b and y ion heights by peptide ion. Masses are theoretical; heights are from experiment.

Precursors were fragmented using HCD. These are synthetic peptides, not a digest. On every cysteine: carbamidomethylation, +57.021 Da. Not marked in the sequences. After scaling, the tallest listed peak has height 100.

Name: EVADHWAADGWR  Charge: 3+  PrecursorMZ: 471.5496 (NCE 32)
BEGIN PEAKS
175.119 (23) = y(1)
181.103 (1) = y(2)++
209.614 (1) = y(3)++
229.118 (4) = b(2)
267.127 (1) = y(4)++
302.646 (1) = y(5)++
361.198 (9) = y(2)
418.220 (100) = y(3)
498.215 (1) = b(9)++
499.733 (27) = y(8)++
533.247 (57) = y(4)
552.241 (2) = b(5)
557.247 (9) = y(9)++
592.765 (24) = y(10)++
604.284 (47) = y(5)
642.299 (2) = y(11)++
675.321 (50) = y(6)
738.321 (1) = b(6)
861.400 (37) = y(7)
998.459 (1) = y(8)
END PEAKS

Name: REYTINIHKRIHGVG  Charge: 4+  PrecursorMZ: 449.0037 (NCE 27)
BEGIN PEAKS
175.108 (3) = y(2)
232.129 (1) = y(3)
275.635 (4) = b(4)++
286.151 (12) = b(2)
332.177 (1) = b(5)++
339.542 (1) = y(9)+++
369.188 (3) = y(4)
377.556 (3) = y(10)+++
383.738 (1) = y(7)++
389.198 (1) = b(6)++
415.251 (5) = y(11)+++
452.267 (27) = y(8)++
508.809 (18) = y(9)++
521.295 (9) = b(12)+++
540.302 (50) = b(13)+++
550.262 (71) = b(4)
565.831 (100) = y(10)++
573.325 (9) = b(14)+++
622.373 (23) = y(11)++
663.346 (8) = b(5)
672.897 (4) = y(12)++
766.468 (5) = y(7)
777.389 (5) = b(6)
890.473 (1) = b(7)
903.527 (4) = y(8)
END PEAKS

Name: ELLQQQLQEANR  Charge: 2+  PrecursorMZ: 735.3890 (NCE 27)
BEGIN PEAKS
175.119 (18) = y(1)
243.134 (100) = b(2)
289.162 (36) = y(2)
356.218 (25) = b(3)
360.199 (52) = y(3)
365.696 (1) = y(6)++
429.725 (2) = y(7)++
484.277 (18) = b(4)
489.242 (76) = y(4)
493.754 (10) = y(8)++
557.784 (27) = y(9)++
612.335 (14) = b(5)
614.326 (36) = y(10)++
617.300 (86) = y(5)
670.868 (3) = y(11)++
730.384 (73) = y(6)
740.394 (10) = b(6)
853.478 (7) = b(7)
858.443 (70) = y(7)
981.536 (3) = b(8)
986.501 (90) = y(8)
1110.579 (2) = b(9)
1114.560 (44) = y(9)
1181.616 (1) = b(10)
1227.644 (13) = y(10)
1295.659 (1) = b(11)
END PEAKS

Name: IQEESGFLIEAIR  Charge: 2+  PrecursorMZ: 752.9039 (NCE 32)
BEGIN PEAKS
175.119 (18) = y(1)
242.150 (61) = b(2)
288.203 (5) = y(2)
359.240 (19) = y(3)
371.193 (15) = b(3)
431.263 (1) = y(7)++
488.283 (25) = y(4)
500.235 (3) = b(4)
587.267 (1) = b(5)
601.367 (27) = y(5)
714.451 (28) = y(6)
791.357 (1) = b(7)
861.519 (14) = y(7)
904.441 (1) = b(8)
918.541 (35) = y(8)
1005.573 (52) = y(9)
1134.615 (41) = y(10)
1263.658 (100) = y(11)
1391.717 (2) = y(12)
END PEAKS

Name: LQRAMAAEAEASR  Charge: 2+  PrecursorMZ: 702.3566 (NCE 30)
BEGIN PEAKS
175.119 (56) = y(1)
242.150 (33) = b(2)
262.151 (7) = y(2)
333.188 (100) = y(3)
398.251 (43) = b(3)
436.226 (15) = b(8)++
462.231 (11) = y(4)
469.288 (12) = b(4)
471.745 (19) = b(9)++
533.268 (72) = y(5)
536.266 (18) = b(10)++
581.785 (30) = y(11)++
600.329 (13) = b(5)
645.815 (19) = y(12)++
662.310 (16) = y(6)
671.366 (11) = b(6)
733.348 (38) = y(7)
742.403 (15) = b(7)
804.385 (41) = y(8)
871.445 (67) = b(8)
935.425 (43) = y(9)
942.483 (10) = b(9)
1006.462 (88) = y(10)
1071.525 (77) = b(10)
1142.562 (24) = b(11)
1229.594 (28) = b(12)
END PEAKS

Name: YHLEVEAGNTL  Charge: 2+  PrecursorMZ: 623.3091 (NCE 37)
BEGIN PEAKS
132.102 (33) = y(1)
233.150 (68) = y(2)
301.130 (100) = b(2)
414.214 (46) = b(3)
543.256 (33) = b(4)
642.325 (37) = b(5)
771.367 (31) = b(6)
899.426 (12) = b(8)
END PEAKS

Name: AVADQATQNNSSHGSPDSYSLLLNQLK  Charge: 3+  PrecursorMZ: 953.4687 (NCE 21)
BEGIN PEAKS
147.113 (10) = y(1)
171.113 (66) = b(2)
242.150 (28) = b(3)
260.197 (7) = y(2)
357.177 (26) = b(4)
388.255 (6) = y(3)
485.235 (33) = b(5)
502.298 (32) = y(4)
556.273 (43) = b(6)
615.382 (31) = y(5)
657.320 (15) = b(7)
662.797 (4) = b(13)++
691.308 (3) = b(14)++
695.882 (50) = y(12)++
728.466 (27) = y(6)
734.824 (47) = b(15)++
739.398 (2) = y(13)++
767.909 (2) = y(14)++
783.351 (1) = b(16)++
785.379 (14) = b(8)
836.439 (7) = y(15)++
840.864 (11) = b(17)++
841.551 (13) = y(7)
879.955 (10) = y(16)++
884.380 (9) = b(18)++
899.422 (6) = b(9)
923.471 (22) = y(17)++
928.583 (27) = y(8)
965.912 (9) = b(19)++
980.492 (20) = y(18)++
1009.428 (8) = b(20)++
1013.465 (5) = b(10)
1037.514 (49) = y(19)++
1065.970 (7) = b(21)++
1091.646 (9) = y(9)
1100.497 (2) = b(11)
1101.543 (41) = y(20)++
1122.512 (13) = b(22)++
1152.067 (100) = y(21)++
1178.678 (13) = y(10)
1179.054 (20) = b(23)++
1187.585 (75) = y(22)++
1236.075 (2) = b(24)++
1251.615 (25) = y(23)++
1293.705 (2) = y(11)
1300.105 (4) = b(25)++
1309.128 (34) = y(24)++
1344.647 (54) = y(25)++
1356.647 (5) = b(26)++
1390.758 (28) = y(12)
1468.641 (11) = b(15)
1477.790 (1) = y(13)
1534.811 (4) = y(14)
END PEAKS

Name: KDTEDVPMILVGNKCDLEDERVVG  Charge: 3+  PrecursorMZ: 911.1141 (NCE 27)
BEGIN PEAKS
244.129 (25) = b(2)
345.177 (7) = b(3)
430.277 (8) = y(4)
474.219 (7) = b(4)
515.250 (12) = b(9)++
559.320 (61) = y(5)
589.246 (18) = b(5)
660.317 (15) = y(11)++
674.347 (9) = y(6)
688.315 (53) = b(6)
717.338 (13) = y(12)++
745.849 (21) = y(13)++
795.383 (12) = y(14)++
803.389 (10) = y(7)
850.921 (11) = b(15)++
851.925 (23) = y(15)++
908.434 (24) = b(16)++
973.987 (7) = y(17)++
1022.514 (100) = y(18)++
1029.492 (22) = b(9)
1029.498 (22) = b(18)++
1031.500 (11) = y(9)
1072.048 (34) = y(19)++
1087.011 (28) = b(19)++
1129.561 (30) = y(20)++
1142.576 (18) = b(10)
1191.531 (30) = y(10)
1194.083 (13) = y(21)++
1241.645 (12) = b(11)
1244.607 (26) = y(22)++
1302.120 (29) = y(23)++
END PEAKS

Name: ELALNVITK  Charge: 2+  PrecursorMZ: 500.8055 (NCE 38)
BEGIN PEAKS
147.113 (44) = y(1)
243.134 (24) = b(2)
248.160 (100) = y(2)
314.171 (6) = b(3)
361.245 (62) = y(3)
460.313 (22) = y(4)
574.356 (50) = y(5)
687.440 (27) = y(6)
758.477 (28) = y(7)
871.561 (2) = y(8)
END PEAKS

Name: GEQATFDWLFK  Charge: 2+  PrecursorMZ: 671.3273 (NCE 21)
BEGIN PEAKS
147.113 (24) = y(1)
187.071 (33) = b(2)
294.181 (36) = y(2)
315.130 (52) = b(3)
386.167 (42) = b(4)
407.265 (11) = y(3)
487.215 (31) = b(5)
578.295 (91) = y(9)++
593.345 (17) = y(4)
708.372 (34) = y(5)
855.440 (68) = y(6)
956.488 (100) = y(7)
1027.525 (90) = y(8)
1048.473 (14) = b(9)
1155.583 (21) = y(9)
1195.542 (14) = b(10)
END PEAKS

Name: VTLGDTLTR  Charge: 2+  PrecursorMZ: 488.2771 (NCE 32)
BEGIN PEAKS
175.119 (5) = y(1)
201.123 (35) = b(2)
276.167 (3) = y(2)
371.229 (1) = b(4)
388.219 (4) = y(7)++
389.251 (4) = y(3)
438.743 (1) = y(8)++
490.298 (26) = y(4)
587.304 (1) = b(6)
605.325 (15) = y(5)
662.347 (96) = y(6)
775.431 (100) = y(7)
876.479 (30) = y(8)
END PEAKS

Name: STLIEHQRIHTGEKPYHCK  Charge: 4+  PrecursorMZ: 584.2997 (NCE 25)
BEGIN PEAKS
147.113 (6) = y(1)
189.087 (11) = b(2)
302.171 (6) = b(3)
307.143 (5) = y(2)
352.663 (11) = y(5)++
509.261 (7) = y(12)+++
544.294 (8) = b(14)+++
544.298 (8) = b(5)
597.634 (9) = y(14)+++
628.796 (4) = y(10)++
640.648 (26) = y(15)+++
676.685 (7) = b(17)+++
678.343 (55) = y(16)+++
704.318 (20) = y(5)
716.037 (100) = y(17)+++
751.889 (7) = b(13)++
815.937 (12) = b(14)++
960.468 (3) = y(15)++
END PEAKS

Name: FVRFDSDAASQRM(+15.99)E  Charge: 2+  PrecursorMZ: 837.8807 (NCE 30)
BEGIN PEAKS
148.060 (19) = y(1)
403.245 (23) = b(3)
579.255 (10) = y(4)
665.341 (78) = b(5)
690.836 (49) = b(12)++
764.346 (29) = y(13)++
764.354 (29) = b(13)++
808.362 (77) = y(7)
867.400 (100) = b(7)
1009.474 (14) = b(9)
1010.421 (40) = y(9)
1272.516 (15) = y(11)
END PEAKS